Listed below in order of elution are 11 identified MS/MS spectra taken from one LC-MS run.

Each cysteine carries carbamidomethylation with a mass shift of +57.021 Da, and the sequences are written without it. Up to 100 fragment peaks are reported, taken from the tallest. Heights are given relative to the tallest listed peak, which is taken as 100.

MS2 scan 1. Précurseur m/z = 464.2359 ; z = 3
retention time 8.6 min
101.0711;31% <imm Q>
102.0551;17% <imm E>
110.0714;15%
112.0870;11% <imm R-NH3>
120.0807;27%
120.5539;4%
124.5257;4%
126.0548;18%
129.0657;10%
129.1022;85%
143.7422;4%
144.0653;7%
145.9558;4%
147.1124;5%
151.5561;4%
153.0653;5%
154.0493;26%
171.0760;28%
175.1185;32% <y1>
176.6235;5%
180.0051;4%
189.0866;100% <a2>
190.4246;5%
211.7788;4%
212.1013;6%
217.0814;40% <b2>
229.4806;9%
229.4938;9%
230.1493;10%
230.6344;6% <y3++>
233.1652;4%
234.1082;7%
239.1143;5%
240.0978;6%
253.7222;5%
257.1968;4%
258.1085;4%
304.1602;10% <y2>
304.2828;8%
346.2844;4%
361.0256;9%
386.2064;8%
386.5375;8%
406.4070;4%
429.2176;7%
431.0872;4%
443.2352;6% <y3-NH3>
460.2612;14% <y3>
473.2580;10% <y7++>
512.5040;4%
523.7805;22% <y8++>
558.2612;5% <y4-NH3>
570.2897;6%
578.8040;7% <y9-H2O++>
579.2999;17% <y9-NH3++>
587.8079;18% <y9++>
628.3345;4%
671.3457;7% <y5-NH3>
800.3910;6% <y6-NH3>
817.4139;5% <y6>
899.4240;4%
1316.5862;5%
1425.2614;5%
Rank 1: SEQTKEIDRER, 99%

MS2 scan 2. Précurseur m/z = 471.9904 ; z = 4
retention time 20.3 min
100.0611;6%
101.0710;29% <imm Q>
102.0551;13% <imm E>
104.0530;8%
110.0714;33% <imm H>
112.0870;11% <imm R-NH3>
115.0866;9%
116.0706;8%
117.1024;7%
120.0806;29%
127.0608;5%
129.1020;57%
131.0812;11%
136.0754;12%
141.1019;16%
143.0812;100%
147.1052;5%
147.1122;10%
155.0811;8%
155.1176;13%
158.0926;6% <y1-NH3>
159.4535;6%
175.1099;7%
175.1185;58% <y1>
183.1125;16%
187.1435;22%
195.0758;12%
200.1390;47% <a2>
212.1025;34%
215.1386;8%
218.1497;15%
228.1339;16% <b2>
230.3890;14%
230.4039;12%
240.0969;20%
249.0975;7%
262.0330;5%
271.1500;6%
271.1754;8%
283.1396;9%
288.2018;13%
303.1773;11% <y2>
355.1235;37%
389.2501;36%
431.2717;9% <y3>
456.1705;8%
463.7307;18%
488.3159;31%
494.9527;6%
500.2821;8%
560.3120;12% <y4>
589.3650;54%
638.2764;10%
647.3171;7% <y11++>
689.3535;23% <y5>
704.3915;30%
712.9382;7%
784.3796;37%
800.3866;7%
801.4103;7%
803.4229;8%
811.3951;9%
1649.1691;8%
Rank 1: NIVQHTTDSSLEEKQR, 90%

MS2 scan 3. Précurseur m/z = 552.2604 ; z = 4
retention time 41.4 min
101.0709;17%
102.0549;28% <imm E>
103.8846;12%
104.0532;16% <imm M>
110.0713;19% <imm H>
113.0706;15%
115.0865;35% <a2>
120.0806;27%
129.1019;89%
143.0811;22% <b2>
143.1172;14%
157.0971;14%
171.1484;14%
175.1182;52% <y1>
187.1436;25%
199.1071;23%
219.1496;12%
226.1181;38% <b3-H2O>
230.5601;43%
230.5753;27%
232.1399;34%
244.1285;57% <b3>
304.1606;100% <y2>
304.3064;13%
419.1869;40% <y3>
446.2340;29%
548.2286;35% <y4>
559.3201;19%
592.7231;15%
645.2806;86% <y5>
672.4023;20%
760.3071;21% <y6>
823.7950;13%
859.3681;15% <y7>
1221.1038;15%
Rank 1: AATMTAAGHHAEVVVDPEDER, 90%

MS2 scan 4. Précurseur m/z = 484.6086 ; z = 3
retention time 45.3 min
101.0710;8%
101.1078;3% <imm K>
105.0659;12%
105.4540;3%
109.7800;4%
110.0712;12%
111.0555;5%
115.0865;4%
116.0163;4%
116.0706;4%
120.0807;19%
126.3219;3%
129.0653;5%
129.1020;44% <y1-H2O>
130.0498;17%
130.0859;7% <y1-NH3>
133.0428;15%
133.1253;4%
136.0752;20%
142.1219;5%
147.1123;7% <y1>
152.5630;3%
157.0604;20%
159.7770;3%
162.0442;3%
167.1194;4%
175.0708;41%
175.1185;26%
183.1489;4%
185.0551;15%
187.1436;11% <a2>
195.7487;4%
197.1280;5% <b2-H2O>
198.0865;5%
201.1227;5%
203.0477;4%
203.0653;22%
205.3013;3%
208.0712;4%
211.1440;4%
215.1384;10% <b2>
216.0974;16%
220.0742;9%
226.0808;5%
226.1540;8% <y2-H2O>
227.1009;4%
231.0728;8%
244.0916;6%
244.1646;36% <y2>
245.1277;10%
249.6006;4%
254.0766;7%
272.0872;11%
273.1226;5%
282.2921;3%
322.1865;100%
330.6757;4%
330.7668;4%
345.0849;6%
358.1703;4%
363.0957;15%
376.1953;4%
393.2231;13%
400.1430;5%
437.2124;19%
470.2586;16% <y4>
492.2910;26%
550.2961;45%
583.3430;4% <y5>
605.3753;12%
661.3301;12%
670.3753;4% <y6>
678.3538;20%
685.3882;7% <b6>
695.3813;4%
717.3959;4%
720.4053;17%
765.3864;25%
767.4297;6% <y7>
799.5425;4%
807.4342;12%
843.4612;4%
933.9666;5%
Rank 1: ITIKNDPSLPEPK, 90%

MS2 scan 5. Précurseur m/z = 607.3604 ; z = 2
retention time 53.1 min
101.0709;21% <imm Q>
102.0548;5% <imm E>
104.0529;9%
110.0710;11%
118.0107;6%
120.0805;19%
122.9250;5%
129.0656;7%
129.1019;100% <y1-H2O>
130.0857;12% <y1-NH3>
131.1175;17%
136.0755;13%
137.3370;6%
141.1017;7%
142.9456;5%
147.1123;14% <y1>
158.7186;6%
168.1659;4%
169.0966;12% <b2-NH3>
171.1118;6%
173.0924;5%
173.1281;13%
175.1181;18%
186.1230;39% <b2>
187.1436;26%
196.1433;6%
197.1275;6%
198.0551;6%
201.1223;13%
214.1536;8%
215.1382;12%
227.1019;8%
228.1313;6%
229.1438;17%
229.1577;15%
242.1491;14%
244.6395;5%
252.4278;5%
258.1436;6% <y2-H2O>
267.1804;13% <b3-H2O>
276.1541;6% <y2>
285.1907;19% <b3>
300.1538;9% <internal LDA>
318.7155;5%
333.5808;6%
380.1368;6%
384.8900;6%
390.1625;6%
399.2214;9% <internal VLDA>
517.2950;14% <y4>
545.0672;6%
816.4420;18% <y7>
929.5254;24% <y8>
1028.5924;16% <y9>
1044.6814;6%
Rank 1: GKVLDAIIQEK, 99%

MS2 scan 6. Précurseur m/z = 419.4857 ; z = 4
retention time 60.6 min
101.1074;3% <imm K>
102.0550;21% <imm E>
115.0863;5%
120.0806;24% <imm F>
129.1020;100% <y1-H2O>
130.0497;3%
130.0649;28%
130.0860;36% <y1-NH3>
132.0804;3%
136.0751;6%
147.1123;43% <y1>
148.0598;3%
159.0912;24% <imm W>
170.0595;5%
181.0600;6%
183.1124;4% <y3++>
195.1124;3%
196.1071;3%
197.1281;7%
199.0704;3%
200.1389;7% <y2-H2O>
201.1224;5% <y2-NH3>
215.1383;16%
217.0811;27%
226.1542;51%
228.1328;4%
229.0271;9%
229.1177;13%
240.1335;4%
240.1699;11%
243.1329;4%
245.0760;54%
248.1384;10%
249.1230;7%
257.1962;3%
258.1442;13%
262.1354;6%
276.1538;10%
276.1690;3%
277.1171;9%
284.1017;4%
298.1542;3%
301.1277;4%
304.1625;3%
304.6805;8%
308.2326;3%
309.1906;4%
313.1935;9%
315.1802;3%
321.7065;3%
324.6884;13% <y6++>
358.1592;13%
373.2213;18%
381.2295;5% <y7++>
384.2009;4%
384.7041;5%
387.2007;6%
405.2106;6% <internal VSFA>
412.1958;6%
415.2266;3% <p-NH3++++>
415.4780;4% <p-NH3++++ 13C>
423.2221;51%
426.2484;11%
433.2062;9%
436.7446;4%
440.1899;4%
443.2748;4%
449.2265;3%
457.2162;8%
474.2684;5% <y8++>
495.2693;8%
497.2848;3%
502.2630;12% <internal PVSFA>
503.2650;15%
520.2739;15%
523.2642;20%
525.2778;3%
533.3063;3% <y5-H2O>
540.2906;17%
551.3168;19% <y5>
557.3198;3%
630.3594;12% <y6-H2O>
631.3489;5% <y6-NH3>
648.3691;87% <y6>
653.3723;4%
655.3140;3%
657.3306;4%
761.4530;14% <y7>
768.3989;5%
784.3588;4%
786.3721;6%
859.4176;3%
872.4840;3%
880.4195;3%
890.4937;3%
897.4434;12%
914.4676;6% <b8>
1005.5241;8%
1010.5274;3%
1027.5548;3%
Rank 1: IGLLDSEWIPVSFAK, 90%

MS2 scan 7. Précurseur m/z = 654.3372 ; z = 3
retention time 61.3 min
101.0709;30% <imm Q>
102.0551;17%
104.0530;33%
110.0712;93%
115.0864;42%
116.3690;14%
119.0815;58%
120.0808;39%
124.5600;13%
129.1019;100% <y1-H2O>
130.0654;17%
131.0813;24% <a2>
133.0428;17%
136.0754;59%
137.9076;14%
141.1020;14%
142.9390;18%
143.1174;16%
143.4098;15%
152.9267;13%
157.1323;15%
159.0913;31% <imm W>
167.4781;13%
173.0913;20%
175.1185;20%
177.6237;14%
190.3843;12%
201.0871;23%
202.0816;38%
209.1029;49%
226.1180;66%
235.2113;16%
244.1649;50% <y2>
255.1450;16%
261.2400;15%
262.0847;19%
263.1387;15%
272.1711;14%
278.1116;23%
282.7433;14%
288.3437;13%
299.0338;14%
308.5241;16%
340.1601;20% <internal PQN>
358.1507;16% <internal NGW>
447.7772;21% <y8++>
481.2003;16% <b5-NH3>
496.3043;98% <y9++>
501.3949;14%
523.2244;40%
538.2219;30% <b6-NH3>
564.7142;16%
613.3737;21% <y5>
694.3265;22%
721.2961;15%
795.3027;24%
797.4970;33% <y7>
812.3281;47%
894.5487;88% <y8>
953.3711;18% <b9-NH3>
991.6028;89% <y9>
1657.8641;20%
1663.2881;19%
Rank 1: TGPQNGWNDPPALNRVPK, 90%

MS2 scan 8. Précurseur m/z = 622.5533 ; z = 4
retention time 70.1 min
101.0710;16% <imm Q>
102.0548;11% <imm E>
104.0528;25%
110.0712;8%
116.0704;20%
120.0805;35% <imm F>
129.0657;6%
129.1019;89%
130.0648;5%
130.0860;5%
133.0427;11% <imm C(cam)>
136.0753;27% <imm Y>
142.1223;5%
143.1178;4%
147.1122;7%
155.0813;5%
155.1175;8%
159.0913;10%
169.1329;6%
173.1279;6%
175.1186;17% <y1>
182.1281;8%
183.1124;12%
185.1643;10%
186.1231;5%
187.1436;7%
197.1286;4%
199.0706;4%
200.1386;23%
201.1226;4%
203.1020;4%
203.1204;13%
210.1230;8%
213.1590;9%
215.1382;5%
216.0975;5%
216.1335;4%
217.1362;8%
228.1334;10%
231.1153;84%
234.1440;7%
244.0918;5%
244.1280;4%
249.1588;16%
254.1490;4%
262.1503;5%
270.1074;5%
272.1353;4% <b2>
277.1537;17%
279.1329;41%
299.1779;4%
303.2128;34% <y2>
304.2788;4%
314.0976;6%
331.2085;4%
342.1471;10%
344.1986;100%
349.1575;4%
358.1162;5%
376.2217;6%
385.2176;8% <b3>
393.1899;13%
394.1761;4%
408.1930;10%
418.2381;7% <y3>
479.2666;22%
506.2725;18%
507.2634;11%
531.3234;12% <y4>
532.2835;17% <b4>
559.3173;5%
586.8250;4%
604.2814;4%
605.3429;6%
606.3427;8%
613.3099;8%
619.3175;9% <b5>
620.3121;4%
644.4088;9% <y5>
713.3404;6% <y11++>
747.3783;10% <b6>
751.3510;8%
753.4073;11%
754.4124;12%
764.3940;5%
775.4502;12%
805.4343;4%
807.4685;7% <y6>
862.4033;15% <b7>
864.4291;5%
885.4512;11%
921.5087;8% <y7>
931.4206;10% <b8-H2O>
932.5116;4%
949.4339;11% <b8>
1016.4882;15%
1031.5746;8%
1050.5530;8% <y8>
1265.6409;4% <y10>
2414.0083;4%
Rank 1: DRIFSQDSLCSQENYIIDKR, 99%

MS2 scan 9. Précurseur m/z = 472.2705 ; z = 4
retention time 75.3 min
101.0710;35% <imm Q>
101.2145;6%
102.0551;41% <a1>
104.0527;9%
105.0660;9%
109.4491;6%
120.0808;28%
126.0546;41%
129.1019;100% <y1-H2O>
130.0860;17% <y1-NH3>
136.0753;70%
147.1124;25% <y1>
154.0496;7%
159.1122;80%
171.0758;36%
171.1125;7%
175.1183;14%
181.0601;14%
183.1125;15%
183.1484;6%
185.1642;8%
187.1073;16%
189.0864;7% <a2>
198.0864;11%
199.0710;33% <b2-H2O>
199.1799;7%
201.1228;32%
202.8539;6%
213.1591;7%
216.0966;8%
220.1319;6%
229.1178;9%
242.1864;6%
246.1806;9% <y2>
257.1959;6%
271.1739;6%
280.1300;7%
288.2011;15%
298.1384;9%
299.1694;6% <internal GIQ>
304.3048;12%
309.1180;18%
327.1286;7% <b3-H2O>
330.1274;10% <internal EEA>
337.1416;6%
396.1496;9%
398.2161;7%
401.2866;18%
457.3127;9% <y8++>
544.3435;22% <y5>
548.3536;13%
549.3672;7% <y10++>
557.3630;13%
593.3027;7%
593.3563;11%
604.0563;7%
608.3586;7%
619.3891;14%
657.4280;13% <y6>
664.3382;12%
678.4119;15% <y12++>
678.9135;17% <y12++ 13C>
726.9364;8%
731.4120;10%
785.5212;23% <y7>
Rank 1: ESQSVEEALKKLGIQVK, 99%

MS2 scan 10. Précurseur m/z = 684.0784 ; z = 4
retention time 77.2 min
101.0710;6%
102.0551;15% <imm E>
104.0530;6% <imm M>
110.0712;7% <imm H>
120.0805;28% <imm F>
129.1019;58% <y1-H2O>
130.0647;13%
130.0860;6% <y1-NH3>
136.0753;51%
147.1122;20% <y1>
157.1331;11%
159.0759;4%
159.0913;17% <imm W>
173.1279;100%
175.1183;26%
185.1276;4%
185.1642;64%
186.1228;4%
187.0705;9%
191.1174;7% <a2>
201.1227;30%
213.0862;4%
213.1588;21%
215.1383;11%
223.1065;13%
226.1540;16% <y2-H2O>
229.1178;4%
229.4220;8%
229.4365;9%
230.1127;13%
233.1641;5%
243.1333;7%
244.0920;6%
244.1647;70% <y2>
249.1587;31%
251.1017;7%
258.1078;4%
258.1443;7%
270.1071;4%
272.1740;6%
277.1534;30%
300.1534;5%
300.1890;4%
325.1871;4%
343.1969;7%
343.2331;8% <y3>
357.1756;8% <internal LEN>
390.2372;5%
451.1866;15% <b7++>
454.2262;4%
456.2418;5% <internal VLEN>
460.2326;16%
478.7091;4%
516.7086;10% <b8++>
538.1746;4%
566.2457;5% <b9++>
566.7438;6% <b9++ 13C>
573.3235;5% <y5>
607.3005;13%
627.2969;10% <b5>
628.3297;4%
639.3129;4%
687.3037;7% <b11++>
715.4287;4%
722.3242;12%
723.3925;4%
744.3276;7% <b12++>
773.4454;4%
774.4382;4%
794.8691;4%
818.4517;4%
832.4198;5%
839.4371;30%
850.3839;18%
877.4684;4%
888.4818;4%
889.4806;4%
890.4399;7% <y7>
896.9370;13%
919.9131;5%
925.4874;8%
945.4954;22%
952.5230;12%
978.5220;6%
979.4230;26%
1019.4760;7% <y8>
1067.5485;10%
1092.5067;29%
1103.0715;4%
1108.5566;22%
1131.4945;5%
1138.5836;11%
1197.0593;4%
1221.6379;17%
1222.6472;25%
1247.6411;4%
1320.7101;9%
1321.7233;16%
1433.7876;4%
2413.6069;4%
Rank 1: AFDRHCNMVLENVKEMWTEVPK, 99%
Likely interfering peptide: SLGETQLVLYGDVEELKR, charge 3, m/z 683.70; its peaks: y1 175.1183, b2 201.1227, b3 258.1443, y6 773.4454, y8 945.4954, y9 1108.5566, y10 1221.6379, y11 1320.7101, y12 1433.7876

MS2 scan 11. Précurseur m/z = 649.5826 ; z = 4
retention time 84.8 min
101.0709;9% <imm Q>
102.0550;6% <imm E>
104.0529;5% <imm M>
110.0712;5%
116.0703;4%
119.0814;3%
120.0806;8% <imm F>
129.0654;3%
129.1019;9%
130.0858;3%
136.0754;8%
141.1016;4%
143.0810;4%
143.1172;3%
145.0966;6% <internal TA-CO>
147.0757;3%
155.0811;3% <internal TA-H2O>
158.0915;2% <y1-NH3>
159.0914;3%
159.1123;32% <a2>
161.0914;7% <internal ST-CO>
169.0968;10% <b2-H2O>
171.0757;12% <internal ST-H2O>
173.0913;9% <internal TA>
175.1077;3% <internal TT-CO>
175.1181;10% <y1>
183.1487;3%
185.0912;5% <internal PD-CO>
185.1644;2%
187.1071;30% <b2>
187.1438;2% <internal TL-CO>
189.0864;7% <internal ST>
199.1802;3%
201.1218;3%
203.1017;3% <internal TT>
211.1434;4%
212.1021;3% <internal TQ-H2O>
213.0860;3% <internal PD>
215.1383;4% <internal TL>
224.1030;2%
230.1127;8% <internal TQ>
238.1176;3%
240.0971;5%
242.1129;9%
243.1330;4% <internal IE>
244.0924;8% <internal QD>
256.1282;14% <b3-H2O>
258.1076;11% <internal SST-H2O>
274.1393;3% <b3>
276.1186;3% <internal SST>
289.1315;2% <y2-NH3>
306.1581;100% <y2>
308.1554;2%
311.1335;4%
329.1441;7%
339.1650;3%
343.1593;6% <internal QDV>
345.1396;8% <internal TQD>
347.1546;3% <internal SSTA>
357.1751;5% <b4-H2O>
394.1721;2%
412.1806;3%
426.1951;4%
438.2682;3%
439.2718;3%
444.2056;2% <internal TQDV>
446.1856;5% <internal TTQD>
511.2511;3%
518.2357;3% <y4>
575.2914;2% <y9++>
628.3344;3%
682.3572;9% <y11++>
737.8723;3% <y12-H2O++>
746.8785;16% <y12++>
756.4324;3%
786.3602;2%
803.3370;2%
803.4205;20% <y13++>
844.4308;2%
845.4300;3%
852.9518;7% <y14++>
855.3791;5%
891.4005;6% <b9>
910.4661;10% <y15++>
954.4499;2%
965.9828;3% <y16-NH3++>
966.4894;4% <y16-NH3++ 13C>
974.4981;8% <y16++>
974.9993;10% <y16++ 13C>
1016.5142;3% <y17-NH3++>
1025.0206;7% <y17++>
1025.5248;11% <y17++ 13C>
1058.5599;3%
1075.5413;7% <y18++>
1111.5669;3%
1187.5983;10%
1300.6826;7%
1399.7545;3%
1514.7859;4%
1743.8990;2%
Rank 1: VSSTATTQDVIETLAEKFRPDMR, 99%

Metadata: Sample: Homo sapiens. Sample conditions: strain: HEK293T; material: cells, streptavidin pull-down of biotinylated proteins; treatment: biotin; dose: 500 µM biotin; time: 3 h biotin labelling; medium: DMEM with 10% fetal bovine serum. Digestion: trypsin. How were the spectra acquired? On LTQ Orbitrap Velos, using HCD.